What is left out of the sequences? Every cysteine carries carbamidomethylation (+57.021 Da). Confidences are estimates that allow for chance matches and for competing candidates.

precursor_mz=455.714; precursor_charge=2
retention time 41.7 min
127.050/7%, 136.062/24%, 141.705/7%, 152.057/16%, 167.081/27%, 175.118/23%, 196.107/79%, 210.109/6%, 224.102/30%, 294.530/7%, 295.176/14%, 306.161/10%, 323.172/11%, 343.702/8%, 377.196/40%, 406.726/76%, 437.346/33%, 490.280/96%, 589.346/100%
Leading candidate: GS[Phospho]PVLAMR
Estimated confidence: 99%
Elemental formula: C35H64N11O13PS
Theoretical neutral mass: 909.4143 Da
Matched intensity: 67%
Taxon: Homo sapiens
Residues whose order the peaks leave open: G1-S2
Matched peaks:
b2-H3PO4 127.050
y1 175.118
b3-H3PO4 224.102
y5^2 295.176
y2 306.161
b4-H3PO4 323.172
y6^2 343.702
y3 377.196
precursor-H3PO4^2 406.726
y4 490.280
y5 589.346

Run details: The biological source of the sample is Homo sapiens. Recorded for this sample: material: cancer cell line. Peptides were produced with trypsin as the protease. Mass spectrometer: Q Exactive Plus.